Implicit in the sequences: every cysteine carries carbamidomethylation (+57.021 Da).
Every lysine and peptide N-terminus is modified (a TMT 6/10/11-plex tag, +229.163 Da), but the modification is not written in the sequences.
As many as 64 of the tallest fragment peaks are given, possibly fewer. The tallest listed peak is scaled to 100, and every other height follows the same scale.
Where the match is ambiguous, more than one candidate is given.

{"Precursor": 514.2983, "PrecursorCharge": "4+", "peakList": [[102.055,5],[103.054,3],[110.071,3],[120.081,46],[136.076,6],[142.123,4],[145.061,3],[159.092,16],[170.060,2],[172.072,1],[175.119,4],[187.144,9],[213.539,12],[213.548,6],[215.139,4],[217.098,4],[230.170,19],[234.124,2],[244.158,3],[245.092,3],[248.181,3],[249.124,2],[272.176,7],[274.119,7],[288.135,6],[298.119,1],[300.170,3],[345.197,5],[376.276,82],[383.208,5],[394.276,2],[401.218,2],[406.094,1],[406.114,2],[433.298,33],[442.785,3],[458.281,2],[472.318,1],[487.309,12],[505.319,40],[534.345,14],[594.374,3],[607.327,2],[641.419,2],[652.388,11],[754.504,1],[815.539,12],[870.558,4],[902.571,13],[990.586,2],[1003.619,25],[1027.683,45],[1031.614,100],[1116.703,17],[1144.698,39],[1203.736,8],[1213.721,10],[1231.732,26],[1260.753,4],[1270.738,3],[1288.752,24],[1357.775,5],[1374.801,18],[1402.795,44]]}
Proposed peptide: DLKSELSGNFEK
Confidence in the match: 0.99
Calculated mass: 2053.1664 Da | Mass error: -1.1 ppm | Intensity explained: 71% | Bonds covered: 11 of 11 | Order not shown by the fragments: none
Peak labels: 376.276 (y1) | 505.319 (y2) | 652.388 (y3) | 345.197 (b1) | 458.281 (b2) | 815.539 (b3) | 902.571 (b4) | 1031.614 (b5) | 1144.698 (b6) | 1231.732 (b7) | 1288.752 (b8) | 1402.795 (b9) | 487.309 (y2-H2O) | 244.158 (y2-H2O^2) | 442.785 (b4-H2O^2) | 1213.721 (b7-H2O) | 1270.738 (b8-H2O) | 1003.619 (a5) | 1116.703 (a6) | 1203.736 (a7) | 1260.753 (a8) | 1374.801 (a9) | 145.061 (internal SG) | 172.072 (internal GN) | 102.055 (imm. E) | 120.081 (imm. F) | 230.170 (whole tag)

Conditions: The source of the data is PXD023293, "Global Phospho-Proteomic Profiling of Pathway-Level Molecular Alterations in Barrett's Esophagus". Species of origin: Homo sapiens. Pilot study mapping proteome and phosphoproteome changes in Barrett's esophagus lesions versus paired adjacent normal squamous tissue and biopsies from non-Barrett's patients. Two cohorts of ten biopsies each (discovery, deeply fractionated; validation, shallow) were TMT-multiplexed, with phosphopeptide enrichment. The sample: material: esophageal biopsy; multiplexed: Barrett's esophagus, paired adjacent normal and non-Barrett's control biopsies. Protease for the digest: trypsin. The instrument in this experiment was Q Exactive HF-X. These are deconvoluted peaks, so an ion of higher charge, the precursor included, can appear at its 1+ m/z.